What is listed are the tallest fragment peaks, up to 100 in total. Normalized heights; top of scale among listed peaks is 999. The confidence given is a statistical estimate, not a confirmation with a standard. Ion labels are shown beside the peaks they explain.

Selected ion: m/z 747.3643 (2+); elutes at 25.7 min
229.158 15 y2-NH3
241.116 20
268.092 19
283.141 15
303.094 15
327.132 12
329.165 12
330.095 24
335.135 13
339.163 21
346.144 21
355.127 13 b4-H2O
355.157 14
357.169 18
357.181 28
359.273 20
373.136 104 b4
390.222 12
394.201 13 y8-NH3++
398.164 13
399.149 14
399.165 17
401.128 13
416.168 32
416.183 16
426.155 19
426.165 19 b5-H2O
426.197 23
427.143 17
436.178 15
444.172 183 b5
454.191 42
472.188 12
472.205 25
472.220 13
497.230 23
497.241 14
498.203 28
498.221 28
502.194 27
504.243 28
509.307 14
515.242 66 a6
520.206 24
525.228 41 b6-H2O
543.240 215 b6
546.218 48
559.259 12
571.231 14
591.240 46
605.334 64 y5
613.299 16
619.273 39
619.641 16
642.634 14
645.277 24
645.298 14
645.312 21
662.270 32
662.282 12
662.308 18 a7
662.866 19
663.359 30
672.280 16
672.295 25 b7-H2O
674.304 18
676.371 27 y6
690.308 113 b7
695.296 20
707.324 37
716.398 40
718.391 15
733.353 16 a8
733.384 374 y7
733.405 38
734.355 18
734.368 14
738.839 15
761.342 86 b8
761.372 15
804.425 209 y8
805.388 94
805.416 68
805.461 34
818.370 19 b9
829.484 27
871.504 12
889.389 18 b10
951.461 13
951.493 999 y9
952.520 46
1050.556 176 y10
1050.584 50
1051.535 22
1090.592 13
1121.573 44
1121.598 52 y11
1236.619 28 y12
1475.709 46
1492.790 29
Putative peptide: ADADAVFAGADMIVK (99%)
Precursor error: -6.1 ppm; Explained intensity: 61%; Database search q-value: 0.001; From protein: Alanine dehydrogenase (B7Z12_01575, A0A258DEA8); Precursor neutral mass: 1492.714 Da; Order not fixed by the main ion series: A1-A3, D11-K15

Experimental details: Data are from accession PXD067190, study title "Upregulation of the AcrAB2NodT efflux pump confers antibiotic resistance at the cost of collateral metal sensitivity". Taxonomy: Caulobacter vibrioides. The sample: material: whole cells (total protein fraction). Enzyme used for proteolysis: trypsin. Instrument: timsTOF Pro.